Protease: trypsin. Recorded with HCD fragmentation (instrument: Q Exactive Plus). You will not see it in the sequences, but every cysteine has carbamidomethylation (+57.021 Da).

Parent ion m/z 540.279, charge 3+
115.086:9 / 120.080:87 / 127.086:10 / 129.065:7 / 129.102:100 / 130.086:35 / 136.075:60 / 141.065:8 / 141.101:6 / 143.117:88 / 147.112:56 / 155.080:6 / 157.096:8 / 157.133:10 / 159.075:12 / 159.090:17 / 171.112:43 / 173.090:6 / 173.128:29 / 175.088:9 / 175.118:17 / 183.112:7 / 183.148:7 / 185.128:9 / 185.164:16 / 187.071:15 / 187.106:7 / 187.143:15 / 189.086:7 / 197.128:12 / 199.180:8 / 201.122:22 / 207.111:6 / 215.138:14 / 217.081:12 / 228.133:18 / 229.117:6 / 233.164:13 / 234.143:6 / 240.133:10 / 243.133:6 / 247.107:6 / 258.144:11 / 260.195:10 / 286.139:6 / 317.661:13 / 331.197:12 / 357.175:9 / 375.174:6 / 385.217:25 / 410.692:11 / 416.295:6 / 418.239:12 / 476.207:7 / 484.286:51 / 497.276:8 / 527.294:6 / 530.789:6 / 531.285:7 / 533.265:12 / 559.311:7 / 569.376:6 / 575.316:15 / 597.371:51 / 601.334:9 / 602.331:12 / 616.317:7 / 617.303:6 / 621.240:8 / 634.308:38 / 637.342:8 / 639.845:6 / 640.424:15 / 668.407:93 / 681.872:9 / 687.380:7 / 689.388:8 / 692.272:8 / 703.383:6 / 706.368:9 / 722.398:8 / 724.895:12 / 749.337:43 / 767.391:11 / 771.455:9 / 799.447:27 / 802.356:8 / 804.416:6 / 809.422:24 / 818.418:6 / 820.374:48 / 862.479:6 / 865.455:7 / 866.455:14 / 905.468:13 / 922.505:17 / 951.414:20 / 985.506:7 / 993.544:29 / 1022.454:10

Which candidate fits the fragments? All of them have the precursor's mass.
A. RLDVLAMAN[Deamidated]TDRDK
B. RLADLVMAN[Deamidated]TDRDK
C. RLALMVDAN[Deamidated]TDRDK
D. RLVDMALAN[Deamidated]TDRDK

A, peptide RLDVLAMAN[Deamidated]TDRDK.

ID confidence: 99%
Fragment annotation:
- 147.11: y(1) +K
- 418.24: y(3) +RD
- 533.27: y(4) +D
- 634.31: y(5) +T
- 317.66: y(5)^2
- 749.34: y(6) +N[Deamidated]
- 375.17: y(6)^2
- 820.37: y(7) +A
- 410.69: y(7)^2
- 951.41: y(8) +M
- 476.21: y(8)^2
- 1022.45: y(9) +A
- 385.22: b(3) +RLD
- 484.29: b(4) +V
- 597.37: b(5) +L
- 668.41: b(6) +A
- 799.45: b(7) +M
- 985.51: b(9) +AN[Deamidated]
- 129.10: y(1)-H2O
- 130.09: y(1)-NH3
- 802.36: y(7)-H2O
- 127.09: b(2)-NH3^2
- 569.38: a(5)
- 771.46: a(7)